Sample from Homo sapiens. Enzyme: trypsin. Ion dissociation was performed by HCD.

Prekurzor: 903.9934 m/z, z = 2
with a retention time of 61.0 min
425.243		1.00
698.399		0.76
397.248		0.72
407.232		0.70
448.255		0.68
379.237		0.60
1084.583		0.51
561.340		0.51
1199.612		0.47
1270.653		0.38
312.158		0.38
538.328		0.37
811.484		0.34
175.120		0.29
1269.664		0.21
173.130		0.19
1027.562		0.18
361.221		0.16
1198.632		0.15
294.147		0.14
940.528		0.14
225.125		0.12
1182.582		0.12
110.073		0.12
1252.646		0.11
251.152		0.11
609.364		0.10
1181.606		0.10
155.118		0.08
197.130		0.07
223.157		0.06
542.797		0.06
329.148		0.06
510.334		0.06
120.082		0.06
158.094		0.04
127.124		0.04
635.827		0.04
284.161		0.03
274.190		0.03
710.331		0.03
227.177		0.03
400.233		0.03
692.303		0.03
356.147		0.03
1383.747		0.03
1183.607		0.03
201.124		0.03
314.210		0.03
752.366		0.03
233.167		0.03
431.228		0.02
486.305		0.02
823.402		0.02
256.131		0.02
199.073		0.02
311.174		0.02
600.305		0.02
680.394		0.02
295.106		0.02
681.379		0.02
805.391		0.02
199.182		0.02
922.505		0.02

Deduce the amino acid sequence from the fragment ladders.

Precursor record: m/z 903.9934 | charge 2+ | neutral mass 1805.972 Da.

The y ions, taken from the C-terminus, build up from water plus a proton (19.018):
y1 175.120: +156.102 = R
y2 274.190: +99.070 = V
y3 361.221: +87.031 = S
y4 448.255: +87.034 = S
y5 561.340: +113.085 = L/I
y6 698.399: +137.059 = H
y7 811.484: +113.085 = L/I
y8 940.528: +129.044 = E
y9 1027.562: +87.034 = S
y10 1084.583: +57.021 = G
y11 1198.632: +114.049 = N
y12 1269.664: +71.032 = A
From the last y ion to the intact peptide (MH+): 537.32 = an unresolved gap

Take a proton (1.007) as the start and read the b series from the N-terminus:
b? 225.125: +224.118 = an unresolved gap
b? 312.158: +87.033 = S
b? 425.243: +113.085 = L/I
b? 538.328: +113.085 = L/I
b? 609.364: +71.036 = A

These singly charged ions give only part of the sequence: [224.118 Da]SLLANGSELHLSSVR. L is written for L/I.

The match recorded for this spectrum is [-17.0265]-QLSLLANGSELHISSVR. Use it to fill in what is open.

224.118 = [-17.0265]-QL (calculated 224.116)
Calculated mass 1805.964 Da; observed 1805.972 Da.

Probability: 99%
Assignments:
m/z 425.243: b4
m/z 698.399: y6
m/z 397.248: a4
m/z 407.232: b4-H2O
m/z 448.255: y4
m/z 1084.583: y10
m/z 561.340: y5
m/z 312.158: b3
m/z 538.328: b5
m/z 811.484: y7
m/z 175.120: y1
m/z 1269.664: y12
m/z 173.130: internal LS-CO
m/z 1027.562: y9
m/z 361.221: y3
m/z 1198.632: y11
m/z 294.147: b3-H2O
m/z 940.528: y8
m/z 225.125: b2
m/z 110.073: imm. H
m/z 1252.646: y12-NH3
m/z 251.152: internal LH
m/z 609.364: b6
m/z 1181.606: y11-NH3
m/z 197.130: a2
m/z 223.157: internal LH-CO
m/z 542.797: y10++
m/z 510.334: a5
m/z 158.094: y1-NH3
m/z 284.161: a3
m/z 274.190: y2
m/z 227.177: internal LL
m/z 201.124: internal LS
m/z 314.210: internal LSL
m/z 431.228: y4-NH3
m/z 680.394: y6-H2O
m/z 681.379: y6-NH3
m/z 199.182: internal LL-CO